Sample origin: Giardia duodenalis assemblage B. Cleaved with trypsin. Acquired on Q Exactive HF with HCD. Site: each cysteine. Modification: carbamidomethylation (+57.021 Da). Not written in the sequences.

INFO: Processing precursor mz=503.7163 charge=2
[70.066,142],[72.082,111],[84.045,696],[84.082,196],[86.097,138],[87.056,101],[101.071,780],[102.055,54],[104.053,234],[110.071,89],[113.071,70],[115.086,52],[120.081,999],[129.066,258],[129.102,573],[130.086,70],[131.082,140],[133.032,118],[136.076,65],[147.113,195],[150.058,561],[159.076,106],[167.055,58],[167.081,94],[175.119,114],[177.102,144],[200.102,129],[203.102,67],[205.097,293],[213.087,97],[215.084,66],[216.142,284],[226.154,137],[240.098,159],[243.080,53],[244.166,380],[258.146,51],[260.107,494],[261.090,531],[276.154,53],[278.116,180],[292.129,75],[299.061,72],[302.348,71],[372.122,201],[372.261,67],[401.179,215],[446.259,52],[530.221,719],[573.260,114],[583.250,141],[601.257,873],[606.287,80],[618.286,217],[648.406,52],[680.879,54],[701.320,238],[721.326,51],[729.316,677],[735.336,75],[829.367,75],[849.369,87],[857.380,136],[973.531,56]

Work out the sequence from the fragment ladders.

The neutral mass is 1005.418 Da for the 2+ precursor at m/z 503.7163.

Starting from a proton (1.007), the b series reads from the N-terminus:
b 401.179: +400.172 = residues left unassigned
b 530.221: +129.042 = E
b 601.257: +71.036 = A
b 729.316: +128.059 = Q
b 857.380: +128.064 = Q
Delta (MH+ - H2O - last b): 131.03 = M

These singly charged ions give only part of the sequence: [400.172 Da]EAQQM.

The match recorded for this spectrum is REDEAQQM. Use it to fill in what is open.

RED weighs 400.171, for the gap of 400.172.
Peptide mass: 1005.419 Da (calculated).

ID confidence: near certain
Annotated peaks: 84.045 = E-H2O immonium, 101.071 = Q immonium, 102.055 = E immonium, 104.053 = M immonium, 150.058 = y1, 260.107 = y2-H2O, 261.090 = y2-NH3, 278.116 = y2, 292.129 = b5-H2O++, 401.179 = b3, 530.221 = b4, 573.260 = a5, 583.250 = b5-H2O, 601.257 = b5, 701.320 = a6, 729.316 = b6, 857.380 = b7